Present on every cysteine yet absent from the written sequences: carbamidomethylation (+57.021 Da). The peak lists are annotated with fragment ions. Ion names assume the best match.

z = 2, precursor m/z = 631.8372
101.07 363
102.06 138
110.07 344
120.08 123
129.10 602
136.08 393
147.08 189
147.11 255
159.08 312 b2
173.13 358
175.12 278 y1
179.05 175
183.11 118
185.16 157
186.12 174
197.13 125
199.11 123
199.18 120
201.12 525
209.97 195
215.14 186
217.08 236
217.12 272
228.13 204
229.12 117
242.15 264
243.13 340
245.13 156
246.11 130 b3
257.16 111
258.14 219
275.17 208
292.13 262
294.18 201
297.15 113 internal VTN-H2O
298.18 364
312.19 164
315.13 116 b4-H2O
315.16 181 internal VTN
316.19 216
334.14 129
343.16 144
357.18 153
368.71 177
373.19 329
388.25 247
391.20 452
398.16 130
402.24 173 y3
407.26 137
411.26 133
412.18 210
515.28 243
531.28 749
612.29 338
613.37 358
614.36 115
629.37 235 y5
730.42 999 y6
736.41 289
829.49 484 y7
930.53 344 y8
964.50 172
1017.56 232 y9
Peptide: TGSSTVTNIINR
Probability: 99%
Alternatives: nothing close
Modifications: none | Precursor error: -2.2 ppm | Bonds covered: 8 of 11 | Protein: Galactosylceramide sulfotransferase-like isoform X1 (LOC116299958, A0A6P8I7J1) | Measured neutral mass: 1261.660 Da | Order not shown by the fragments: T1-G2, N8-I9, I10-N11

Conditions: Derived from Actinia fragacea. The sample: extract: SDT buffer protein extract, trypsin digest. Enzyme: trypsin. Instrument = Q Exactive HF; fragmentation = HCD.